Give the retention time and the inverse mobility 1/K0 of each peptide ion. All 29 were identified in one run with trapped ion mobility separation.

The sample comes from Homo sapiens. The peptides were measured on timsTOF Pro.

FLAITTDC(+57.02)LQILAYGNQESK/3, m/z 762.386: 90.0 min, 1/K0 0.998
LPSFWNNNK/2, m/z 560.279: 52.5 min, 1/K0 0.882
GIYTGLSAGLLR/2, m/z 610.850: 67.5 min, 1/K0 0.988
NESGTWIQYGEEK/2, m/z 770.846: 45.3 min, 1/K0 1.003
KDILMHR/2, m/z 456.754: 10.3 min, 1/K0 0.795
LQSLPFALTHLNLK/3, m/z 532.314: 77.3 min, 1/K0 0.880
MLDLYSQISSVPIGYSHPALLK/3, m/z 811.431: 86.9 min, 1/K0 1.064
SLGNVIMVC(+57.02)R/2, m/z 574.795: 52.0 min, 1/K0 0.891
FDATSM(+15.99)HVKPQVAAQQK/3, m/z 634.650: 26.7 min, 1/K0 0.893
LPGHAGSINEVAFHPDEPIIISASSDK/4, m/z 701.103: 64.5 min, 1/K0 0.947
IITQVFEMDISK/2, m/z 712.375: 72.4 min, 1/K0 0.990
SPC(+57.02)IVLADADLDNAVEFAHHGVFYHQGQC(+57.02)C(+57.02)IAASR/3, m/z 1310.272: 78.1 min, 1/K0 1.331
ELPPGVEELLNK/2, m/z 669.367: 73.1 min, 1/K0 0.962
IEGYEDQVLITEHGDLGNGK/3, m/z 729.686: 54.5 min, 1/K0 0.985
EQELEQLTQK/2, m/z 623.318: 36.8 min, 1/K0 0.930
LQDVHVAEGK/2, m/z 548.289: 20.9 min, 1/K0 0.888
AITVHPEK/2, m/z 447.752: 13.9 min, 1/K0 0.794
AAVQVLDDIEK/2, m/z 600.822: 53.7 min, 1/K0 0.946
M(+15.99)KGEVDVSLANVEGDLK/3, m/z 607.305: 58.1 min, 1/K0 0.915
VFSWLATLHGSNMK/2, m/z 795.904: 66.1 min, 1/K0 1.099
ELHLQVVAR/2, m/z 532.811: 38.2 min, 1/K0 0.878
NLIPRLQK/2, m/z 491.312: 27.8 min, 1/K0 0.853
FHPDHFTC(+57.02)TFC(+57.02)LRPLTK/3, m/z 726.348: 54.6 min, 1/K0 0.961
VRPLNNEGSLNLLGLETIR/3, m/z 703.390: 74.7 min, 1/K0 0.915
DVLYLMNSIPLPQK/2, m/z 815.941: 92.0 min, 1/K0 1.057
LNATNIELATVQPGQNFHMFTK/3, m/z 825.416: 73.5 min, 1/K0 0.970
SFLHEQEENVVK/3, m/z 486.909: 36.4 min, 1/K0 0.786
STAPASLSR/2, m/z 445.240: 19.4 min, 1/K0 0.775
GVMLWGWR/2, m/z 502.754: 72.3 min, 1/K0 0.845